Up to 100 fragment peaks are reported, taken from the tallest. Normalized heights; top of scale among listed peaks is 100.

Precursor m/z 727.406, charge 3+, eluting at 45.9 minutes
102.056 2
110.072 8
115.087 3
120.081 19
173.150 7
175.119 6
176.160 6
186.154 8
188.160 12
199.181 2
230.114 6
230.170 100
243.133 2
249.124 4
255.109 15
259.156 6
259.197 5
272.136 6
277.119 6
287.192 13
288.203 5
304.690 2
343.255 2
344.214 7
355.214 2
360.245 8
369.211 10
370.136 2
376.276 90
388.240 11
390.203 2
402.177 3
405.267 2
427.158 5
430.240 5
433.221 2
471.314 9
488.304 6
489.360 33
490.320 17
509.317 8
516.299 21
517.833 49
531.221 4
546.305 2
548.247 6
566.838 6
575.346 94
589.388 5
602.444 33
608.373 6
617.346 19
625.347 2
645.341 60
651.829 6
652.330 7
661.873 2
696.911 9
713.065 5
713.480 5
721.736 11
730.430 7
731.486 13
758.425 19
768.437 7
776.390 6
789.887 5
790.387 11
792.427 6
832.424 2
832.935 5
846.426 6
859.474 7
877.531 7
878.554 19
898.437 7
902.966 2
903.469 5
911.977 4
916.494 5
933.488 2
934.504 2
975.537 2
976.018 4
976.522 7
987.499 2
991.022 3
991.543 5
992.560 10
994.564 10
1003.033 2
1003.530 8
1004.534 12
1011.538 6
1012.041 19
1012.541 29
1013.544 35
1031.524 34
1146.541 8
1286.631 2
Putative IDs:
- (tmt)-GTQEITGDDRFELIK(tmt): 99%
Mods: a TMT 6/10/11-plex tag on the N-terminus and a TMT 6/10/11-plex tag on K15; Protein match: Titin (Ttn, A2ASS6); Location: 13664-13678; Neutral mass: 2179.196 Da; Order taken from the database: none
Marked peaks: 102.056 = E immonium, 120.081 = F immonium, 230.114 = int(TQ), 230.170 = cleaved tag, 243.133 = int(EI), 249.124 = int(FE-28), 259.197 = a1, 272.136 = int(DR), 277.119 = int(FE), 287.192 = b1, 360.245 = a2, 376.276 = y1, 388.240 = b2, 390.203 = int(FEL), 433.221 = int(RFE), 488.304 = a3, 489.360 = y2, 509.317 = y6-17(2+), 516.299 = b3, 517.833 = y6(2+), 546.305 = int(RFEL), 548.247 = int(DRFE), 566.838 = y7-17(2+), 575.346 = y7(2+), 602.444 = y3, 617.346 = a4, 645.341 = b4, 651.829 = b10(2+), 652.330 = b10(2+) isotope, 713.480 = y4-18, 721.736 = p-17(3+), 730.430 = a5, 731.486 = y4, 758.425 = b5, 768.437 = y11(2+), 789.887 = b12(2+), 846.426 = b13(2+), 859.474 = b6, 878.554 = y5, 902.966 = b14(2+), 916.494 = b7, 1003.530 = a8, 1031.524 = b8, 1146.541 = b9

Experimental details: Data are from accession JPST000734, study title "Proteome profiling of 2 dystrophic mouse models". Species: Mus musculus. Sample conditions: strain: C57BL/6 background; material: tibialis anterior muscle; health: mixed: healthy and Duchenne muscular dystrophy models; time: 16 weeks of age; multiplexed genotypes: wild type, mdx, mdx52 (3 mice each); fraction: IEF fraction 38. Digest: trypsin. Instrument: Q Exactive, HCD.